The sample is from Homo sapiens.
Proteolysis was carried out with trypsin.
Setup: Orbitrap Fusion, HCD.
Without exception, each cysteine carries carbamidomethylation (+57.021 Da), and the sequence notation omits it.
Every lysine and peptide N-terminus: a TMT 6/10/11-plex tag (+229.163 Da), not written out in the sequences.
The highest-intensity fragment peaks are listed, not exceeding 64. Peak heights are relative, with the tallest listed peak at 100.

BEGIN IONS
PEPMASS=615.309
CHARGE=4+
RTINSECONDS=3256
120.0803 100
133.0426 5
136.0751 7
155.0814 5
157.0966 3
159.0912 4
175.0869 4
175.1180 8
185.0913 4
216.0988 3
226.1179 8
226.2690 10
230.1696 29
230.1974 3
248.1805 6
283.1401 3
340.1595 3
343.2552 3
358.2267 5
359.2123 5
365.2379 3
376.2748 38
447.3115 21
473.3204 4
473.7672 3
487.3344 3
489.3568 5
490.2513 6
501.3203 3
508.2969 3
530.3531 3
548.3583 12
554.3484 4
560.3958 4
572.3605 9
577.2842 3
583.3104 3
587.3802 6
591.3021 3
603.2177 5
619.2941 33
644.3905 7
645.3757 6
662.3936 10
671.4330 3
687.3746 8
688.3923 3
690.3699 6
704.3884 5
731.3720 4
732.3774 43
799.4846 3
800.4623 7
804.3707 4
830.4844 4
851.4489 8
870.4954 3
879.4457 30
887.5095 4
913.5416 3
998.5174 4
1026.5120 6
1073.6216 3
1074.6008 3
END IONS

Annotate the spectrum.
376.2748	y1 +K
447.3115	y2 +A
548.3583	y3 +T
830.4844	y6 +PAN
887.5095	y7 +G
359.2123	b1 +E
490.2513	b2 +M
619.2941	b3 +E
732.3774	b4 +L
879.4457	b5 +F
1026.5120	b6 +F
530.3531	y3-H2O
644.3905	y4-H2O
645.3757	y4-NH3
591.3021	a3
851.4489	a5
998.5174	a6
155.0814	internal GP
157.0966	internal PS-CO
185.0913	internal PS
216.0988	internal NT
226.1179	internal GPA
283.1401	internal PAN
340.1595	internal GPAN
120.0803	imm F
133.0426	imm C(cam)
230.1696	tag ion

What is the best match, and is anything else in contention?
{"EMELFFPSSGGCGPANTAK": 0.99}

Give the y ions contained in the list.
y1, y2, y3, y6 and y7.

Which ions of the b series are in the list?
b1, b2, b3, b4, b5 and b6.

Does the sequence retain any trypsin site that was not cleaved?
No, none.